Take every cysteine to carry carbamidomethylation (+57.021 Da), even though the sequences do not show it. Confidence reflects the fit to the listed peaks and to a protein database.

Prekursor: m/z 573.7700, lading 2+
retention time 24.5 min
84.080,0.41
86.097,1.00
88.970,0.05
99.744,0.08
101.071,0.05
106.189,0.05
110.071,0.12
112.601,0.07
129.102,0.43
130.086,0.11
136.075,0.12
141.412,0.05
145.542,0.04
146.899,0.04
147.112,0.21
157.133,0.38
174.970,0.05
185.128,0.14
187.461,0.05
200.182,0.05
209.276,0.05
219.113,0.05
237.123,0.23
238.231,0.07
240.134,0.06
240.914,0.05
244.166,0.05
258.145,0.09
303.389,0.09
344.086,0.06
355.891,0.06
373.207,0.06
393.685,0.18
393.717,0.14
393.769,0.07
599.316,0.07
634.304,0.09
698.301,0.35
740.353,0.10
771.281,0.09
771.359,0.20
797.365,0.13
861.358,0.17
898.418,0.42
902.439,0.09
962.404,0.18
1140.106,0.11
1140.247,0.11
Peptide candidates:
1) LATYDTM[Oxidation]TSK (prob. 90%)
Modified residues: oxidation on M7 | Theoretical neutral mass: 1145.5274 Da | Precursor error: -1.7 ppm | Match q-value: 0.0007 | Organism: Schistosoma mansoni | Order not fixed by the main ion series: L1-A2, D5-S9
Assignments:
* 147.112 = y1 +K
* 698.301 = y6
* 861.358 = y7 +Y
* 962.404 = y8 +T
* 185.128 = b2 +LA
* 129.102 = y1-H2O
* 130.086 = y1-NH3
* 634.304 = y6-CH4SO
* 797.365 = y7-CH4SO
* 157.133 = a2
* 84.080 = imm K-NH3
* 86.097 = imm L/I
* 136.075 = imm Y

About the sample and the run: Origin (species): Schistosoma mansoni. Peptides were generated by digestion with trypsin. The instrument in this experiment was Q Exactive HF.